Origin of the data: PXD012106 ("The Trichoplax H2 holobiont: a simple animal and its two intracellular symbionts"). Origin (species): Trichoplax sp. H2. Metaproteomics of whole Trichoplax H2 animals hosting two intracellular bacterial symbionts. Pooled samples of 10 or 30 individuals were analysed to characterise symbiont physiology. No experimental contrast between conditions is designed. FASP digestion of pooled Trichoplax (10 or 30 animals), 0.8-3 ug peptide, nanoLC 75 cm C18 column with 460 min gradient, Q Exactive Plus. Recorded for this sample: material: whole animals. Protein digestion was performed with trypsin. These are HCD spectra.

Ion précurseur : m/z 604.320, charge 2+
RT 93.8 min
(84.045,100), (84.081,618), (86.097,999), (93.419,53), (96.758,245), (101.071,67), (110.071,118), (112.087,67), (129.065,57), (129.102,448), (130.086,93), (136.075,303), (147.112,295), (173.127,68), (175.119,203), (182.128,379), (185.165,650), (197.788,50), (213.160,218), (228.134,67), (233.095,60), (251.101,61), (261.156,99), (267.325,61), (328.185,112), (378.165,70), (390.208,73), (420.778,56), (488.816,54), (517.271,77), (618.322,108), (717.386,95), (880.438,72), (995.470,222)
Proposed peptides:
  VLDYVTQQNK (99%)
Modified residues: none | Formula: C53H86N14O18 | Theoretical neutral mass: 1206.6245 Da | Matched intensity: 74% | Backbone bonds with an ion: 7 of 9 | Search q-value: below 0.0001 | Neutral mass: 1206.625 Da | Order not shown by the fragments: V1-L2
Fragment matches: immonium Q-NH3 = 84.045; immonium K-NH3 = 84.081; immonium L/I = 86.097; immonium Q = 101.071; y1-H2O = 129.102; y1-NH3 = 130.086; immonium Y = 136.075; y1 = 147.112; a2 = 185.165; b2 = 213.160; y2 = 261.156; b3 = 328.185; DYV internal = 378.165; y4 = 517.271; y5 = 618.322; y6 = 717.386; y7 = 880.438; y8 = 995.470